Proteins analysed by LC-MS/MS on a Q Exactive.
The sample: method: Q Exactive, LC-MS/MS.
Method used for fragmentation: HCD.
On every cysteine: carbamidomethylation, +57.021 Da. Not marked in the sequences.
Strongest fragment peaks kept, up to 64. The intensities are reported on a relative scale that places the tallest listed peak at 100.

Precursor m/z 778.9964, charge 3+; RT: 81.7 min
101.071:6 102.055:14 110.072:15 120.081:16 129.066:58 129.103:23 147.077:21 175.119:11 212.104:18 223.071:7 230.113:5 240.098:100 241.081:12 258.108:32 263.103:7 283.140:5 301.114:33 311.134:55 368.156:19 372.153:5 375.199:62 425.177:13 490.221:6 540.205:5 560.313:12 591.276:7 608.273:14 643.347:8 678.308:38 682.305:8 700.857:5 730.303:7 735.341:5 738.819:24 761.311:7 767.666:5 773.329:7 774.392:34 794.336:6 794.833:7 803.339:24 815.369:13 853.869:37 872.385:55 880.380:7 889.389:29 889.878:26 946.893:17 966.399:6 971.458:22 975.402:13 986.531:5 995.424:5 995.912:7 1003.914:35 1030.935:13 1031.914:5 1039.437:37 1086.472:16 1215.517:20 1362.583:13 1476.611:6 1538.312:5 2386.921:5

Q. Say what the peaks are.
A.
375.199,y3+ +ARE
490.221,y4+ +D
591.276,y5+ +T
678.308,y6+ +S
815.369,y7+ +H
872.385,y8+ +G
971.458,y9+ +V
1086.472,y10+ +D
1215.517,y11+ +E
608.273,y11++
1362.583,y12+ +F
1476.611,y13+ +N
738.819,y13++
803.339,y14++ +E
853.869,y15++ +T
889.389,y16++ +A
946.893,y17++ +D
975.402,y18++ +G
1003.914,y19++ +G
1039.437,y20++ +A
258.108,b2+ +EQ
730.303,b8+
794.336,y14-H2O++
794.833,y14-NH3++
880.380,y16-H2O++
966.399,y18-H2O++
995.424,y19-NH3++
1030.935,y20-NH3++
240.098,b2-H2O+
241.081,b2-NH3+
311.134,b3-H2O+
368.156,b4-H2O+
425.177,b5-H2O+
540.205,b6-H2O+
102.055,a1+
230.113,a2+
773.329,precursor-NH3+++
129.066,internal-AG
301.114,internal-AGGD
101.071,Imm-Q
110.072,Imm-H
120.081,Imm-F

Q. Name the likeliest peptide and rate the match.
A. EQAGGDATENFEDVGHSTDARE [secure, 99%]

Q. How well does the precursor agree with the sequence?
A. The expected m/z is 778.9950, making the error +1.8 ppm.